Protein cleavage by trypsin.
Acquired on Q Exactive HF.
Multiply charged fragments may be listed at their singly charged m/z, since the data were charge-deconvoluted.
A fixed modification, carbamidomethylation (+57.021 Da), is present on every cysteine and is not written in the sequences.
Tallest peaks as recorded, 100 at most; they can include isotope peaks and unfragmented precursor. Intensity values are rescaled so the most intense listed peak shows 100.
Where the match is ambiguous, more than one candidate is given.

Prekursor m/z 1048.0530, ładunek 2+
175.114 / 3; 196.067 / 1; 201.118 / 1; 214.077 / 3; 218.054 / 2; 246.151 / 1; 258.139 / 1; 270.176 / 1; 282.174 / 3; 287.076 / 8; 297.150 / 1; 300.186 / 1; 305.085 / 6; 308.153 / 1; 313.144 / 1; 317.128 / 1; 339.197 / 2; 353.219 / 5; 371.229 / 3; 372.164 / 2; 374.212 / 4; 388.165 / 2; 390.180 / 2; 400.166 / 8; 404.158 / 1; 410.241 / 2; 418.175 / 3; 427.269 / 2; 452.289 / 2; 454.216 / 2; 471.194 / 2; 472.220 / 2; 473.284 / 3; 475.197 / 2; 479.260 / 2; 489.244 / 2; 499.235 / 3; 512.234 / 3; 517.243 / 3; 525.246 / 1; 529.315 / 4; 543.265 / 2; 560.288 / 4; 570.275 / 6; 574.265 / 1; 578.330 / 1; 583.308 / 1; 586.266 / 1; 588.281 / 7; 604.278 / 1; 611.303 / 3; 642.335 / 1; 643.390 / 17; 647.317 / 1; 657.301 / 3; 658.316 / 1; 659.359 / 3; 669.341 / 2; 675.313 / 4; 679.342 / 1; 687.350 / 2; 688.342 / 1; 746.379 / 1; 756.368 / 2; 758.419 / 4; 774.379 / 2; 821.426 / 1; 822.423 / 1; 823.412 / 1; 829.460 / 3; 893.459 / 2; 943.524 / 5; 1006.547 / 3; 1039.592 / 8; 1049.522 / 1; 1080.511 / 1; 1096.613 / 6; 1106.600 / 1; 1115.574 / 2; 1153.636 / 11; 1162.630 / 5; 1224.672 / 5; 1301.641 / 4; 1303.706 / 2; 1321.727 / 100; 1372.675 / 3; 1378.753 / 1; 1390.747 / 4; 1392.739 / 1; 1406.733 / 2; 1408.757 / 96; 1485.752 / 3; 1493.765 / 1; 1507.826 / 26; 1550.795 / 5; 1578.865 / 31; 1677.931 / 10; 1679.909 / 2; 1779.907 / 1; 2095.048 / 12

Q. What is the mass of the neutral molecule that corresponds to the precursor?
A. 2094.091 Da = 2 × (m/z − 1.00728).

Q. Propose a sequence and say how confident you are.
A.
1. GCSIVAVSPAGGPLADAVVQAR	near certain, 99%

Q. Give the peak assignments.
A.
m/z 371.229: int SIVA
m/z 374.212: y3
m/z 390.180: a4
m/z 400.166: b4-H2O
m/z 418.175: b4
m/z 473.284: y4
m/z 499.235: b5-H2O
m/z 517.243: b5
m/z 560.288: a6
m/z 570.275: b6-H2O
m/z 588.281: b6
m/z 643.390: y6
m/z 659.359: a7
m/z 669.341: b7-H2O
m/z 687.350: b7
m/z 756.368: b8-H2O
m/z 758.419: y7
m/z 774.379: b8
m/z 829.460: y8
m/z 1039.592: y10
m/z 1096.613: y11
m/z 1153.636: y12
m/z 1224.672: y13
m/z 1303.706: y14-H2O
m/z 1321.727: y14
m/z 1390.747: y15-H2O
m/z 1408.757: y15
m/z 1507.826: y16
m/z 1578.865: y17
m/z 1677.931: y18

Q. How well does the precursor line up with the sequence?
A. Against the calculated m/z of 1048.0519, the error is +1.1 ppm.

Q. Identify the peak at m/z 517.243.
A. The identity of the m/z 517.243 peak is b5: the first 5 residues (GCSIV), charge 1+.